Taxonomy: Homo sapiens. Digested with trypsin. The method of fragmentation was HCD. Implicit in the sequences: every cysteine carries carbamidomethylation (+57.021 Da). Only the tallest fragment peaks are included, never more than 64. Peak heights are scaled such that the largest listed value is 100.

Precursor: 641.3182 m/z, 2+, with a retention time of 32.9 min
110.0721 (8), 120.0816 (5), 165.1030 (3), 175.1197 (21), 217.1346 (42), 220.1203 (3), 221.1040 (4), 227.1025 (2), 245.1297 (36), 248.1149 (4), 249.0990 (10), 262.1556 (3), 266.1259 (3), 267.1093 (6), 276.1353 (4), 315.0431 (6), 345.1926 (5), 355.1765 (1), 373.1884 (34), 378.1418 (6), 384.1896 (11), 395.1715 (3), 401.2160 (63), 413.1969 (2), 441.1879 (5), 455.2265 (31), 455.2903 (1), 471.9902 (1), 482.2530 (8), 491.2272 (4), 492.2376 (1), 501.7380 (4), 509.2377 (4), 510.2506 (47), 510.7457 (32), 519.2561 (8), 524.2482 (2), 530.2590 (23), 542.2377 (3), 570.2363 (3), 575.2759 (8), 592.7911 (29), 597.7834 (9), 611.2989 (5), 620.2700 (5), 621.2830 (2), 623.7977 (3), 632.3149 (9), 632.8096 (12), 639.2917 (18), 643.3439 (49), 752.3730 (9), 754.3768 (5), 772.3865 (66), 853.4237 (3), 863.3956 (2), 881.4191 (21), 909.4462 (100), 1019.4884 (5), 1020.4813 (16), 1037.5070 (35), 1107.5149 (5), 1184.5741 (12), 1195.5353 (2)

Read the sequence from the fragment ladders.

For precursor m/z 641.3182 and charge 2+: neutral mass 1280.622 Da.

Take water plus a proton (19.018) as the start and read the y series from the C-terminus:
y1 175.1197: +156.1019 = R
y3 401.2160: +226.0963 = a mass that would fit E + P
y4 530.2590: +129.0430 = E
y5 643.3439: +113.0849 = L/I
y6 772.3865: +129.0426 = E
y7 909.4462: +137.0597 = H
y8 1037.5070: +128.0608 = Q
y9 1184.5741: +147.0671 = F
Step from the last y ion to MH+: 97.06 = P

b fragments, read from the N-terminus, starting with one proton (1.007):
b2 245.1297: +244.1224 = a mass that would fit F + P, or L/I + M
b3 373.1884: +128.0587 = Q
b4 510.2506: +137.0622 = H
b5 639.2917: +129.0411 = E
b6 752.3730: +113.0813 = L/I
b7 881.4191: +129.0461 = E
b9 1107.5149: +226.0958 = a mass that would fit E + P
Delta (MH+ - H2O - last b): 156.10 = R

Reading, N- to C-terminus: PFQHELE(226.0958 Da)R (unresolved stretches are given as masses). Any L could be I.

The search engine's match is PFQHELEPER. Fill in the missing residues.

226.0958 Da is PE, whose residues add up to 226.095.
Its calculated mass is 1280.615 Da, and the precursor gives 1280.622.

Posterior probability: 99%
Fragment ions:
175.1197: y1
401.2160: y3
530.2590: y4
643.3439: y5
772.3865: y6
909.4462: y7
455.2265: y7²⁺
1037.5070: y8
519.2561: y8²⁺
1184.5741: y9
592.7911: y9²⁺
245.1297: b2
373.1884: b3
510.2506: b4
639.2917: b5
752.3730: b6
881.4191: b7
1107.5149: b9
384.1896: y3-NH3
754.3768: y6-H2O
1019.4884: y8-H2O
1020.4813: y8-NH3
510.7457: y8-NH3²⁺
355.1765: b3-H2O
492.2376: b4-H2O
621.2830: b5-H2O
217.1346: a2
345.1926: a3
482.2530: a4
611.2989: a5
853.4237: a7
632.3149: p-H2O²⁺
632.8096: p-NH3²⁺
227.1025: internal-EP
249.0990: internal-HE-H2O
266.1259: internal-QH
267.1093: internal-HE
276.1353: internal-FQ
395.1715: internal-QHE
413.1969: internal-FQH
509.2377: internal-HELE
542.2377: internal-FQHE
110.0721: immonium H
120.0816: immonium F